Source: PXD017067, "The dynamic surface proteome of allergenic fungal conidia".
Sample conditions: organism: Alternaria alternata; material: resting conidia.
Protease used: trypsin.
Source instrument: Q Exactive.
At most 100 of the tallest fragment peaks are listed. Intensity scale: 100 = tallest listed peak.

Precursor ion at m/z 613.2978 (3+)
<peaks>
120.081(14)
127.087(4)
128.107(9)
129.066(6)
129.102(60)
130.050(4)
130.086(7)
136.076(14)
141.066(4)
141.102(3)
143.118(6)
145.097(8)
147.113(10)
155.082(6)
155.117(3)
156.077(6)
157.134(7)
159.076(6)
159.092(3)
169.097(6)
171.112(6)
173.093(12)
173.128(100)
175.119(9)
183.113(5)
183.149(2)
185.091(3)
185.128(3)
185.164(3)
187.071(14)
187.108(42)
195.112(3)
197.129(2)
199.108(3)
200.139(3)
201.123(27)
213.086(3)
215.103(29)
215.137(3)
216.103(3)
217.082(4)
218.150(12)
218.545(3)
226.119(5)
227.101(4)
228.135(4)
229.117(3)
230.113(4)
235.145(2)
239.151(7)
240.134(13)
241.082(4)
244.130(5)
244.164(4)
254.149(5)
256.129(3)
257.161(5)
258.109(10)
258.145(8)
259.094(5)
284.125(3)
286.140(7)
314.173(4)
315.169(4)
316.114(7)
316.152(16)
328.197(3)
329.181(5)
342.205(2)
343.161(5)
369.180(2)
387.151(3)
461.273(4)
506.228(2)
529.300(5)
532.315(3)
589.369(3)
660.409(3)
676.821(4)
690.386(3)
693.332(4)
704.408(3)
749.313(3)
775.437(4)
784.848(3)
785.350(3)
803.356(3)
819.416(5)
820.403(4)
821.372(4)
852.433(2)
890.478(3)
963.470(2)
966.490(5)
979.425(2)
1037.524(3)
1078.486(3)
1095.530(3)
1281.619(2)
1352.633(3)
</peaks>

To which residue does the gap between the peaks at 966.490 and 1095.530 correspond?
Between the peaks lies a gap of 129.040, matching glutamate (E), for which the residue mass is 129.043.

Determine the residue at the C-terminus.
Lysine, K.

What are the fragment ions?
120.081 = imm(F) | 129.102 = y1-H2O | 130.086 = y1-NH3 | 145.097 = a2 | 147.113 = y1 | 155.082 = b2-H2O | 173.093 = b2 | 244.164 = a3 | 254.149 = b3-H2O | 257.161 = y2-H2O | 258.145 = y2-NH3 | 369.180 = b4-H2O | 461.273 = y4 | 589.369 = y5 | 676.821 = y12++ | 819.416 = y7 | 966.490 = y8 | 1095.530 = y9 | 1352.633 = y12

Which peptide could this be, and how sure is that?
ATVDVAGEEFDDKSVQK
Reliability: 99%

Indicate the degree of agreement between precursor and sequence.
With a calculated m/z of 613.2987, the error comes to -1.4 ppm.

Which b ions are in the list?
b2.